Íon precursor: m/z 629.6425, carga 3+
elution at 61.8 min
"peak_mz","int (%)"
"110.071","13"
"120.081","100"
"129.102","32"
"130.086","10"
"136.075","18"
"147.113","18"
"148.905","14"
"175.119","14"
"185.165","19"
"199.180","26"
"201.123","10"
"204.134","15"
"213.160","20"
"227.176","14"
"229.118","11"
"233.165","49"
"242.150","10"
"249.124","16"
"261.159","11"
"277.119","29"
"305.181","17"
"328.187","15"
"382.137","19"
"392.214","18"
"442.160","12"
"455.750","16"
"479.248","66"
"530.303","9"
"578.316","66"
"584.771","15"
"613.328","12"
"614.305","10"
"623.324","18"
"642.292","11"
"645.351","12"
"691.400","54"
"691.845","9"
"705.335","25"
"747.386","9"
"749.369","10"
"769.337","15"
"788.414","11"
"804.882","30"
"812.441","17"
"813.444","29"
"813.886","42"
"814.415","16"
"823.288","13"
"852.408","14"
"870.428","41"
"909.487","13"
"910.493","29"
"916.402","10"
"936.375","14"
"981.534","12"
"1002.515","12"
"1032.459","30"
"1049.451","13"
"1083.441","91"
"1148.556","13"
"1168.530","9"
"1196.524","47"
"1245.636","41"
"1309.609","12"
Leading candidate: FLEDHPGGDDILVSSTGK - 99%
Calculated mass: 1885.9058 Da
Explained intensity: 67%
Bond coverage: 13 of 17
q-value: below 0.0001
Protein's organism: Pisum sativum
Residues whose order the peaks leave open: P6-D10
Assigned peaks: Imm-F 120.081, b10 1083.441, y5 479.248, y6 578.316, y7 691.400, a2 233.165, b11 1196.524, y16^2 813.886, y13 1245.636, y17^2 870.428, y1-18 129.102, y16-18^2 804.882, int(IL-28) 199.180, int(LV) 213.160, int(EDH) 382.137, int(LV-28) 185.165, y4 392.214, y13^2 623.324, y1 147.113, y3 305.181, y2 204.134, int(IL) 227.176, Imm-H 110.071, b12 1309.609, int(PGGDD) 442.160, b5 642.292, int(DI) 229.118, b2 261.159, y1-17 130.086, y15^2 749.369, int(DI-28) 201.123, y14^2 691.845, a11 1168.530

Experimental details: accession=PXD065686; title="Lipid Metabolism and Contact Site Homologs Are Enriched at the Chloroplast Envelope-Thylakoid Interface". Taxonomy: Lathyrus oleraceus. Conditions of this sample: material: chloroplast membrane fraction; extract: sucrose gradient membrane fraction, in-gel tryptic digest. The protease used was trypsin. The instrument was Orbitrap Eclipse.